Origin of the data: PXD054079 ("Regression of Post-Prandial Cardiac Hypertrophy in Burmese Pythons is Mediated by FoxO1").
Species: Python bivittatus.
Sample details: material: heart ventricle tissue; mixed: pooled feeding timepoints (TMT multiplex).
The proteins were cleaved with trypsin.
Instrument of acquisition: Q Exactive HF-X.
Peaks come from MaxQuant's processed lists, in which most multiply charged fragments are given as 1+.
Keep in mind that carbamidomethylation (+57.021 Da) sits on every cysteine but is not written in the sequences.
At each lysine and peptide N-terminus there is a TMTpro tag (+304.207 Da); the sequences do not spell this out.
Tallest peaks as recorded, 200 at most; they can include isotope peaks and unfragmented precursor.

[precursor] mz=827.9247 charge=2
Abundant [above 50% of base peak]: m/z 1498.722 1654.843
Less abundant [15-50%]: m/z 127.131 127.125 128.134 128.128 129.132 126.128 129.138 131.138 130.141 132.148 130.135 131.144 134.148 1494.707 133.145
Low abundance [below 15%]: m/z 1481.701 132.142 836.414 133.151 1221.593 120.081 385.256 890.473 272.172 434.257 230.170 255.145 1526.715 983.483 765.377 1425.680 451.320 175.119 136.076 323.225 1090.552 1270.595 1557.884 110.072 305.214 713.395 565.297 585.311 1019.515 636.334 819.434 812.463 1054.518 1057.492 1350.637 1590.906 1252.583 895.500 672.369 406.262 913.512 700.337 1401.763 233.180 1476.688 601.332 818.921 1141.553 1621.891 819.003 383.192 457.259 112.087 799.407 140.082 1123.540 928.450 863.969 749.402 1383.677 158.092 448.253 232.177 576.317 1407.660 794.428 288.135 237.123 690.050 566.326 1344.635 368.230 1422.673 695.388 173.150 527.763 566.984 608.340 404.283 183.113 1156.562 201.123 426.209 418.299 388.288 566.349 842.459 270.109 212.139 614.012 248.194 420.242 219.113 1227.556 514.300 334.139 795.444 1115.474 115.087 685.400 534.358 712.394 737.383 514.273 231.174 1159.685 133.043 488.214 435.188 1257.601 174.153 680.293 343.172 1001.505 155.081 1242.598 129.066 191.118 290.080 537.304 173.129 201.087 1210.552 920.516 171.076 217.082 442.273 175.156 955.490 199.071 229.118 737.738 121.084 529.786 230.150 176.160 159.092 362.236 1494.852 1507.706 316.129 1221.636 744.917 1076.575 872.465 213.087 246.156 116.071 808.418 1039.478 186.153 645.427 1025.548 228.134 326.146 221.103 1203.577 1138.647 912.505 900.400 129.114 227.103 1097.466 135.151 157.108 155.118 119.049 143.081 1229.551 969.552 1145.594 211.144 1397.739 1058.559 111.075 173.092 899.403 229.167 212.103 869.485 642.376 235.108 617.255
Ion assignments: imm(R-NH3) = 112.087, imm(F) = 120.081, imm(F) M+1 = 121.084, reporter ion = 126.128, reporter ion = 127.125, reporter ion = 127.131, reporter ion = 128.128, reporter ion = 128.134, imm(R) = 129.114, reporter ion = 129.132, reporter ion = 129.138, reporter ion = 130.135, reporter ion = 130.141, reporter ion = 131.138, reporter ion = 131.144, reporter ion = 132.142, reporter ion = 132.148, reporter ion = 133.145, reporter ion = 133.151, reporter ion = 134.148, reporter ion = 135.151, y(1)-H2O = 157.108, y(1)-NH3 = 158.092, y(1) = 175.119, y(2)-NH3 = 255.145, y(2) = 272.172, whole tag = 305.214, y(3)-NH3 = 368.230, y(3) = 385.256, a(1) = 406.262, b(1) = 434.257, int. FASE = 435.188, y(4) = 514.300, a(2) = 537.304, b(2) = 565.297, y(5) = 601.332, a(3) = 608.340, b(3) = 636.334, y(6) = 672.369, a(4) = 737.383, b(4) = 765.377, a(5) = 808.418, precursor-H2O(2+) = 818.921, y(7) = 819.434, b(5) = 836.414, y(8)-H2O = 872.465, y(8) = 890.473, a(6) = 955.490, b(6) = 983.483, y(9)-H2O = 1001.505, y(9) = 1019.515, b(7) = 1054.518, y(10) = 1090.552, b(8)-H2O = 1123.540, b(8) = 1141.553, y(11)-H2O = 1203.577, y(11) = 1221.593, a(9) = 1242.598, b(9)-H2O = 1252.583, b(9) = 1270.595, b(10) = 1383.677, precursor = 1654.843
First choice: EMAEAFASEIPR, 99%
Modifications: only the fixed ones
Error: -0.5 ppm
Protein match: AP-2 complex subunit alpha (LOC103060788, A0A9F2W790)